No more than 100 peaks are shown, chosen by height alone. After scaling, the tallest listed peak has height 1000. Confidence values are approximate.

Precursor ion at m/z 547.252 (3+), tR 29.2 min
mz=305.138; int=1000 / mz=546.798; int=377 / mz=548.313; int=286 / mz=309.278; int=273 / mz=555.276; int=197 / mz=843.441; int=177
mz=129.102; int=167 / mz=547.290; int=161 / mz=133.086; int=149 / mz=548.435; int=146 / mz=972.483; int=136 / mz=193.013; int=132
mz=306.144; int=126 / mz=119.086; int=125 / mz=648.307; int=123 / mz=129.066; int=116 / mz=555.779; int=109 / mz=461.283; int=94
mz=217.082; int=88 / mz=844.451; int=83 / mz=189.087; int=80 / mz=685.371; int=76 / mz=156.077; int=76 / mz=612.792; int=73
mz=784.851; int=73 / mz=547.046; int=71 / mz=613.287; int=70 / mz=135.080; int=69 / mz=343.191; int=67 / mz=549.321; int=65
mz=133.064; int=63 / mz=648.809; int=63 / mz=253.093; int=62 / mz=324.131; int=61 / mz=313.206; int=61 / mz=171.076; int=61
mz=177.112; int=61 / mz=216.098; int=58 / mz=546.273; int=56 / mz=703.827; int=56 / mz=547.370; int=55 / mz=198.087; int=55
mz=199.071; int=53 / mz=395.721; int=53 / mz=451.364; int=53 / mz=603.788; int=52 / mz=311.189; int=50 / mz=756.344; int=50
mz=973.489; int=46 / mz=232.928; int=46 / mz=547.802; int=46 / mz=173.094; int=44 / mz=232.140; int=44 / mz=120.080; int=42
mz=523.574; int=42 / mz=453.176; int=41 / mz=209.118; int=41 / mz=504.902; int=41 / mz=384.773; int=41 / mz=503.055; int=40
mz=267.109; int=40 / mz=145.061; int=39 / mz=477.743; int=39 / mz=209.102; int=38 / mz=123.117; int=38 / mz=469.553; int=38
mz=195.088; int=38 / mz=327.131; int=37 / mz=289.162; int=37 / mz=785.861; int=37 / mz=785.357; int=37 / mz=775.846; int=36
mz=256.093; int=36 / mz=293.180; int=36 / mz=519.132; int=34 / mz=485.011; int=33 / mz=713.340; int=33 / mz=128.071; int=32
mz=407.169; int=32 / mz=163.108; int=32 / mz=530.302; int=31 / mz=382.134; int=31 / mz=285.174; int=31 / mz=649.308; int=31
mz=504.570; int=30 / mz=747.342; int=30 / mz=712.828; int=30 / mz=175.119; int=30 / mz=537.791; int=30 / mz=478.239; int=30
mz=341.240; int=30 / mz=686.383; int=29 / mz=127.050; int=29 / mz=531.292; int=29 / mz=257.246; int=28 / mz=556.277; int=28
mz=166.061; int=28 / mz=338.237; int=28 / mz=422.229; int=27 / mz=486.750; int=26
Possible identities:
1. AGSEADHEGTHSTKRG, 0.99
Formula: C64H102N24O27; Calculated monoisotopic mass: 1638.7346 Da; Intensity explained: 31%; Cleavages seen: 11 of 15; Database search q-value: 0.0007; Source protein: Fibrinogen alpha chain (FGA, P02671); Precursor neutral mass: 1638.734 Da; Stretches of unproven order: G9-T10, H11-S12, T13-K14, R15-G16
Fragment annotation: 232.14 [y(2)], 461.28 [y(4)], 685.37 [y(6)], 343.19 [y(6)^2], 843.44 [y(8)], 422.23 [y(8)^2], 972.48 [y(9)], 486.75 [y(9)^2], 555.28 [y(10)^2], 612.79 [y(11)^2], 648.31 [y(12)^2], 712.83 [y(13)^2], 756.34 [y(14)^2], 784.85 [y(15)^2], 523.57 [y(15)^3], 129.07 [b(2)], 216.10 [b(3)], 530.30 [y(5)-18], 531.29 [y(5)-17], 477.74 [y(9)-18^2], 603.79 [y(11)-18^2], 703.83 [y(13)-18^2], 747.34 [y(14)-18^2], 775.85 [y(15)-18^2], 198.09 [b(3)-18], 327.13 [b(4)-18], 324.13 [internal ADH], 382.13 [internal DHE], 453.18 [internal EADH], 555.78 [y(10)^2 M+1], 556.28 [y(10)^2 M+2], 648.81 [y(12)^2 M+1], 649.31 [y(12)^2 M+2], 785.36 [y(15)^2 M+1], 785.86 [y(15)^2 M+2], 844.45 [y(8) M+1], 973.49 [y(9) M+1]

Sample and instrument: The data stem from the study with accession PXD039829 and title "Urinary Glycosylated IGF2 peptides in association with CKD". The sample was taken from Homo sapiens. Conditions of this sample: material: urine; method: CE-MS/MS, Orbitrap Velos, positive mode, HCD. There was no protease digestion in this experiment.